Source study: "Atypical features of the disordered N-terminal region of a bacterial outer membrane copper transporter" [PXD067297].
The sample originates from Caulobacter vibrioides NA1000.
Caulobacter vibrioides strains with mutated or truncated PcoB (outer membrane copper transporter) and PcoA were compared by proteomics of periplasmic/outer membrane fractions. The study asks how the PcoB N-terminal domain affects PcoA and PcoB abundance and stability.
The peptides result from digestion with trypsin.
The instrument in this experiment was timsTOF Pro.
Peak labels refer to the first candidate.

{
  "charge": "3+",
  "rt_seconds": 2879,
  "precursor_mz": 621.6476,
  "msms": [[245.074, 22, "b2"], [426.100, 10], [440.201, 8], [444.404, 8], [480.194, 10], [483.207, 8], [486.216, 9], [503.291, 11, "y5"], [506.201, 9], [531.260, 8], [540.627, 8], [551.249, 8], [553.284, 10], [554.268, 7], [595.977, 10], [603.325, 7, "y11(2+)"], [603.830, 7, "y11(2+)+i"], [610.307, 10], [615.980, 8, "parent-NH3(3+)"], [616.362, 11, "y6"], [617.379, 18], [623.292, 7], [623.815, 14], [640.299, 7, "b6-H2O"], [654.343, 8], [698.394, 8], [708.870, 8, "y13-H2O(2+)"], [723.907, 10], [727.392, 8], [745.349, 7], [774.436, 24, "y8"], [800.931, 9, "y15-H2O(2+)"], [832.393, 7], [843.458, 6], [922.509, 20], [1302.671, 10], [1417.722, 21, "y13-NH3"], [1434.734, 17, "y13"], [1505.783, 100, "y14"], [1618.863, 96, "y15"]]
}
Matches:
#1 DEIAQTHFFSAIADGLK, 0.90
Mods: none; Elemental formula: C84H127N21O27; Mass error: -0.0 ppm; Intensity explained: 58%; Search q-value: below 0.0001; Protein match: Parvulin-like PPIase (CCNA_01971, A0A0H3C975); Residues: 164-180; Organism: Caulobacter vibrioides; Observed mass: 1861.921 Da; Order not shown by the fragments: D1-E2, Q5-T6, H7-F9, S10-A11, A13-K17